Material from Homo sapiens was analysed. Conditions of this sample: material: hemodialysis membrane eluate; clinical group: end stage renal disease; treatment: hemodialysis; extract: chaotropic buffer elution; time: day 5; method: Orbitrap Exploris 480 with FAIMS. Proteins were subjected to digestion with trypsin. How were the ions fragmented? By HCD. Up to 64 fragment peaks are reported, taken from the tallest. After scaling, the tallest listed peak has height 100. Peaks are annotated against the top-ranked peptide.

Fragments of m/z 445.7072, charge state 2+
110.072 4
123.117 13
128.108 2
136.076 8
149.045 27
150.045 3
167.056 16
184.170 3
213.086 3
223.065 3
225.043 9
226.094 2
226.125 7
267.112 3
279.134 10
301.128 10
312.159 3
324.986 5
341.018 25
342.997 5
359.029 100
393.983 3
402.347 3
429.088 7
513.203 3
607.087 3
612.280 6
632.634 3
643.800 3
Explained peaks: y2 +PY at 279.13 | b2 +YH at 301.13 | b4 +PD at 513.20 | b5 +V at 612.28 | imm(H) at 110.07 | imm(Y) at 136.08
Sequences that fit:
  YHPDVPY (30%)
  another sequence or form (70%)
Neutral mass: 889.400 Da